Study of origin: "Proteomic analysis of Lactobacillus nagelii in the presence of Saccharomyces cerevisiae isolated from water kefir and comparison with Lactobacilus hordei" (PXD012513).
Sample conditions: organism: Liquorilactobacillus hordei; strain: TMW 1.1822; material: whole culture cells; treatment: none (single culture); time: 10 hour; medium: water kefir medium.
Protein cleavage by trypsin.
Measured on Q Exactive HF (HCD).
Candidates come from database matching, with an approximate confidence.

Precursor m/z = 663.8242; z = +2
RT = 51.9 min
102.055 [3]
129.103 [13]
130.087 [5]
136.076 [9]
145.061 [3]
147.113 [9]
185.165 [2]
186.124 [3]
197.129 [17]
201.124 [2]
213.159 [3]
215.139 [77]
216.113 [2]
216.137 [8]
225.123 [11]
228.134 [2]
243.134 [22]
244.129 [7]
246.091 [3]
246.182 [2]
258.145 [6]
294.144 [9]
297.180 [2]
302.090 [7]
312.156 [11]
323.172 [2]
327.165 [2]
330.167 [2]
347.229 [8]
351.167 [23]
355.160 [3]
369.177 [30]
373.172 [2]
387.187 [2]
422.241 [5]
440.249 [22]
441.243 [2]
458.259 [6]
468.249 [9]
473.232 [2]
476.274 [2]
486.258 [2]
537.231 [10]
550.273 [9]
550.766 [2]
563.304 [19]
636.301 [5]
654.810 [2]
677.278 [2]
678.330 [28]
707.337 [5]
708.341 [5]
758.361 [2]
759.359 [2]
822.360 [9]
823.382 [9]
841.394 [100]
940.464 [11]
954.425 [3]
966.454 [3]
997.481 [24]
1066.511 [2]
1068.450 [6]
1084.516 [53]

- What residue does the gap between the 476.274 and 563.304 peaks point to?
  Subtraction gives 87.030, which matches the residue mass of serine (S) (87.032).

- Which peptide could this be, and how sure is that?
  #1 ELSGVYDSETVK (0.99)

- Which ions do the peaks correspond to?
  102.055 = a1, 129.103 = y1-H2O, 130.087 = y1-NH3, 136.076 = imm. Y, 147.113 = y1, 201.124 = int. LS, 215.139 = a2, 225.123 = b2-H2O, 243.134 = b2, 244.129 = int. SGV, 246.182 = y2, 312.156 = b3-H2O, 330.167 = b3, 347.229 = y3, 369.177 = b4-H2O, 387.187 = b4, 458.259 = y4-H2O, 468.249 = b5-H2O, 476.274 = y4, 486.258 = b5, 563.304 = y5, 678.330 = y6, 823.382 = y7-H2O, 841.394 = y7, 940.464 = y8, 997.481 = y9, 1066.511 = y10-H2O, 1084.516 = y10
Likely interfering peptide: SGINMDAVGEM[Oxidation]GK (2+), giving 145.061 = b2, 258.145 = b3, 537.231 = y5, 636.301 = y6, 707.337 = y7